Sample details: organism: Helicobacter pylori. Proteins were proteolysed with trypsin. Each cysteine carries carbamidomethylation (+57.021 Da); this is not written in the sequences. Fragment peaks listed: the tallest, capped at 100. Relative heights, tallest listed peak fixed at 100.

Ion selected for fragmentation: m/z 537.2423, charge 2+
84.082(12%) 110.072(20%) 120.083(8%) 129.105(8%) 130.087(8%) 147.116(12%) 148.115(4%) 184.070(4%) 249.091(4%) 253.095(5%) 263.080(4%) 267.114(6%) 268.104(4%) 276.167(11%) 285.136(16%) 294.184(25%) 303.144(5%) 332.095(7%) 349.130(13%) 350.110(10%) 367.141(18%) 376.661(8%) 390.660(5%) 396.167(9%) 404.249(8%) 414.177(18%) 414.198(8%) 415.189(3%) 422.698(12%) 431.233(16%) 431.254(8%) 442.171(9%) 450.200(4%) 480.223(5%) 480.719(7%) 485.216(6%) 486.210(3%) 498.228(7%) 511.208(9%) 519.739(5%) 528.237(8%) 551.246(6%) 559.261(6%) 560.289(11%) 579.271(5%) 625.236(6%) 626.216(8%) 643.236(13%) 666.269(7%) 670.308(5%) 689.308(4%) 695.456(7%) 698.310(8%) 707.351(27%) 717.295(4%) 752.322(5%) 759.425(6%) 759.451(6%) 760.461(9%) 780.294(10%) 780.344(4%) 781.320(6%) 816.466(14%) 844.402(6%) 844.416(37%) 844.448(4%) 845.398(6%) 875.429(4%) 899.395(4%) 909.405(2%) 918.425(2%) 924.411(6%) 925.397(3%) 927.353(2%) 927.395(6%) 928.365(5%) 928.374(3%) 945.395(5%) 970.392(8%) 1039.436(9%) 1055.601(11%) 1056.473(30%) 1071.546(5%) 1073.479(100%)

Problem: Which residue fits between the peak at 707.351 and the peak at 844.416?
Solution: The gap equals 137.065 and corresponds to histidine (H), which has a residue mass of 137.059.

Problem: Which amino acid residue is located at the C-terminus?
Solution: It is lysine (K).

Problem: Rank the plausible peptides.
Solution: NDHFEHFK [confident, 99%]

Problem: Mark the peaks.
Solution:
84.082,immonium K-NH3
110.072,immonium H
120.083,immonium F
130.087,y1-NH3
249.091,b4-NH3^2
294.184,y2
349.130,b3-H2O
350.110,b3-NH3
367.141,b3
390.660,b6^2
396.167,internal HFE-H2O
414.177,internal HFE
414.198,y6-NH3^2
431.233,y3
480.223,y7^2
528.237,parent-H2O^2
560.289,y4
625.236,b5-H2O
626.216,b5-NH3
643.236,b5
707.351,y5
780.294,b6
844.416,y6
1073.479,parent

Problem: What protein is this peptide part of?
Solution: Epoxyqueuosine reductase QueH (queH, A0A7K1NYZ3, Helicobacter pylori), residues 145 to 152.

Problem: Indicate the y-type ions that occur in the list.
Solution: y2, y3, y4, y5, y6 and y7.

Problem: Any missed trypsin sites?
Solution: Zero missed sites.